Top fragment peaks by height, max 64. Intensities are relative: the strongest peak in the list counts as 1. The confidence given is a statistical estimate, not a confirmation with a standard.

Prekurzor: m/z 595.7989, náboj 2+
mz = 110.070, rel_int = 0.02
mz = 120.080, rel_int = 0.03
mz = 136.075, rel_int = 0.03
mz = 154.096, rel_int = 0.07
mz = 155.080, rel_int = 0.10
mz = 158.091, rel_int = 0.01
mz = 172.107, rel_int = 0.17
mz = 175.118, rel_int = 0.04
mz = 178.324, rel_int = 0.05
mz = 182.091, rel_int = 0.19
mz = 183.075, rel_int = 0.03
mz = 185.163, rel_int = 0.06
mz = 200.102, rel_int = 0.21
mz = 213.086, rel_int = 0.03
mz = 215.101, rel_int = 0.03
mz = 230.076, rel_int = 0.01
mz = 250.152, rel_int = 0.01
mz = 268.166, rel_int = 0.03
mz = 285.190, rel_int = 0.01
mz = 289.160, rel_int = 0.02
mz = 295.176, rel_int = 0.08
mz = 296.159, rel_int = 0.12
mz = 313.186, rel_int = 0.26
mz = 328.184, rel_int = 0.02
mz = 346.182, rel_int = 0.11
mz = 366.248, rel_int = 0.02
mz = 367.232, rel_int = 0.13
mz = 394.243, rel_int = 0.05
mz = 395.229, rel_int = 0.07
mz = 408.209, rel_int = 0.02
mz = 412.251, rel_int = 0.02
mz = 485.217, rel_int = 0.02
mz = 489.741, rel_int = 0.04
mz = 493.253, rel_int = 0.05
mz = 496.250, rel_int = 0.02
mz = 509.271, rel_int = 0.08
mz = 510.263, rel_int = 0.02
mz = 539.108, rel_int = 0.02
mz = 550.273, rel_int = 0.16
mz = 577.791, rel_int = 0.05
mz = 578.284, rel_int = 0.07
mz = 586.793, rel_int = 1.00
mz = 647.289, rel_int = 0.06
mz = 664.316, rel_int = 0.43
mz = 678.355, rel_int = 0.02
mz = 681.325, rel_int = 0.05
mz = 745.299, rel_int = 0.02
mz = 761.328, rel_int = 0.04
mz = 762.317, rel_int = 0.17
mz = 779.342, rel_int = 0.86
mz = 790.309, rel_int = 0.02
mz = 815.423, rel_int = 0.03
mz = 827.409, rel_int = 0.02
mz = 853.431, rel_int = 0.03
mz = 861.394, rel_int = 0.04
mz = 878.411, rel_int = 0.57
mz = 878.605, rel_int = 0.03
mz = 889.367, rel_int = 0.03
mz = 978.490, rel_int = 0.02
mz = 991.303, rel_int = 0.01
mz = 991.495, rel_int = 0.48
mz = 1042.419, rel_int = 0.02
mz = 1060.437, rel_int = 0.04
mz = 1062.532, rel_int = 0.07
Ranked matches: {"QALVDNGFGNR": "99%"}
Molecular formula: C50H79N17O17 | Calculated mass: 1189.5840 Da | Precursor error: -0.6 ppm | Intensity explained: 84% | Backbone bonds with an ion: 10 of 10 | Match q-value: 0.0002 | Neutral mass: 1189.583 Da | Order taken from the database: none
Annotated peaks: 120.080 -> imm F | 158.091 -> y1-NH3 | 172.107 -> a2 | 175.118 -> y1 | 182.091 -> b2-H2O | 183.075 -> b2-NH3 | 200.102 -> b2 | 215.101 -> internal VD | 230.076 -> internal DN | 285.190 -> a3 | 289.160 -> y2 | 295.176 -> b3-H2O | 296.159 -> b3-NH3 | 313.186 -> b3 | 328.184 -> internal LVD | 346.182 -> y3 | 394.243 -> b4-H2O | 395.229 -> b4-NH3 | 412.251 -> b4 | 493.253 -> y4 | 496.250 -> y9(2+) | 509.271 -> b5-H2O | 550.273 -> y5 | 586.793 -> precursor-H2O(2+) | 647.289 -> y6-NH3 | 664.316 -> y6 | 681.325 -> b7-NH3 | 761.328 -> y7-H2O | 762.317 -> y7-NH3 | 779.342 -> y7 | 827.409 -> b8-H2O | 861.394 -> y8-NH3 | 878.411 -> y8 | 991.495 -> y9 | 1062.532 -> y10

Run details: Species in the dataset: Yarrowia lipolytica and Rhodotorula toruloides. Conditions of this sample: strain: IFO0880; material: cells; method: label-free data-dependent acquisition, Orbitrap Fusion Lumos. Cleavage enzyme: trypsin. The experiment used HCD for fragmentation.